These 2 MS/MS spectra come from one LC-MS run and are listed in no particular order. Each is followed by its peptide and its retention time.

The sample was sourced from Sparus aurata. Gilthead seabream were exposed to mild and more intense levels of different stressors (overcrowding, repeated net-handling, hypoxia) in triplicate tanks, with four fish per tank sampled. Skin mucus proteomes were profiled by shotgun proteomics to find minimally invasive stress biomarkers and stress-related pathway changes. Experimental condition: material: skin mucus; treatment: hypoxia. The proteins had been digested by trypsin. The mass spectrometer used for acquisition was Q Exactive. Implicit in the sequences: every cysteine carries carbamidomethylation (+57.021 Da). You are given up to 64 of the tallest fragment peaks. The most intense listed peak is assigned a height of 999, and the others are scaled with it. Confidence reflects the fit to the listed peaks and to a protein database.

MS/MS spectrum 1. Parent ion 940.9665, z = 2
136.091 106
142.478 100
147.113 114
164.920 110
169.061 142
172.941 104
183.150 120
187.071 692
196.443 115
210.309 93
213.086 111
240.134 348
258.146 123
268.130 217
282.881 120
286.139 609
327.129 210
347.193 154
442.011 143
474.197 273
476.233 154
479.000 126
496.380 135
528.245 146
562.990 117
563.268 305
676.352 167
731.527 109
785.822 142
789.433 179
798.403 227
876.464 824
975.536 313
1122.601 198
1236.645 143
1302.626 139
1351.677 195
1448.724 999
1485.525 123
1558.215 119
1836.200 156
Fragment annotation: 147.113 = y(1), 169.061 = b(2)-18, 187.071 = b(2), 213.086 = internal PD, 258.146 = a(3), 268.130 = b(3)-18, 286.139 = b(3), 327.129 = internal PDN, 347.193 = y(3), 474.197 = internal FPDN, 476.233 = y(4), 563.268 = y(5), 676.352 = y(6), 789.433 = y(7), 798.403 = y(14)^2, 876.464 = y(8), 975.536 = y(9), 1122.601 = y(10), 1236.645 = y(11), 1351.677 = y(12), 1448.724 = y(13)
Candidate: EGVFPDNFVSILSEAEK 99%
RT: 144.1 min

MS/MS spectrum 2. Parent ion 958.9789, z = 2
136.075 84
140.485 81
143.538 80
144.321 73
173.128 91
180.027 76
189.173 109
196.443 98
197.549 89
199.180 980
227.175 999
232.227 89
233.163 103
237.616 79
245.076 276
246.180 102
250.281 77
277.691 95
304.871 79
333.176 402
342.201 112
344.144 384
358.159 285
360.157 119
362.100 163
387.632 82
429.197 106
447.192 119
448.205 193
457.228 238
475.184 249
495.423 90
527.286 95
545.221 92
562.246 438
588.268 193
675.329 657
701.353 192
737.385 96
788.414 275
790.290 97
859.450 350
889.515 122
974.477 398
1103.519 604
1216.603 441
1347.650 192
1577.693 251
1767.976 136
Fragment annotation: 199.180 = a(2), 227.175 = b(2), 245.076 = internal ED, 333.176 = y(3), 342.201 = internal LLD, 344.144 = internal LDD, 358.159 = internal LED, 360.157 = internal DML, 362.100 = internal DDM, 429.197 = internal LEDA, 448.205 = y(4), 457.228 = internal LLDD, 475.184 = internal LDDM, 545.221 = y(5)-17, 562.246 = y(5), 675.329 = y(6), 701.353 = b(6), 788.414 = y(7), 859.450 = y(8), 974.477 = y(9), 1103.519 = y(10), 1216.603 = y(11), 1347.650 = y(12), 1577.693 = y(14)
Candidate: LLLDDMLEDAILNDGEK 99%
RT: 146.0 min